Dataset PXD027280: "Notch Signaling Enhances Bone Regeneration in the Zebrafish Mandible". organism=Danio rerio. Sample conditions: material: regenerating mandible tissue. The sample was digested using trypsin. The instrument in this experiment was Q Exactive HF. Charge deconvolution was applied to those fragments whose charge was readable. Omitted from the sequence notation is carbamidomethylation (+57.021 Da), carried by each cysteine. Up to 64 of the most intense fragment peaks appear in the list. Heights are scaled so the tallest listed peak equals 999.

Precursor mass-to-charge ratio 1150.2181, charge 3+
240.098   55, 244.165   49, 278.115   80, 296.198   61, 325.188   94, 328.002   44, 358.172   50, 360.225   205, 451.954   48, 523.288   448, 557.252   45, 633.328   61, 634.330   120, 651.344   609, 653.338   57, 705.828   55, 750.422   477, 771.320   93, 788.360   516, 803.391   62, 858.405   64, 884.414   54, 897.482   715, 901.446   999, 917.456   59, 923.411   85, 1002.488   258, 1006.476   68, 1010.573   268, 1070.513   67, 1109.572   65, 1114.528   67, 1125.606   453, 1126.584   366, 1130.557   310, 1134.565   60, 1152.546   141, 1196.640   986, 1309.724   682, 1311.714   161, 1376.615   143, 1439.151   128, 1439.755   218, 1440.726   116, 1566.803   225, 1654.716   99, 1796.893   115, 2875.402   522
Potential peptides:
#1 KAEMDNVITQMDNYTQQELADLFVQYNVK, 0.99
Mass error: -0.1 ppm
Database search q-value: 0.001
Protein's organism: Danio rerio
Neutral mass: 3447.632 Da
Order not shown by the fragments: K1-V7, M11-D12, N13-Q16, Q17-E18, N27-K29
Peak identities:
278.115: int(NY)
358.172: int(TQQ)
360.225: y3
523.288: y4
634.330: y5-NH3
651.344: y5
750.422: y6
771.320: b7-NH3
788.360: b7
884.414: b8-NH3
897.482: y7
901.446: b8
1002.488: b9
1010.573: y8
1125.606: y9
1130.557: b10
1196.640: y10
1309.724: y11
1376.615: b12
1566.803: y13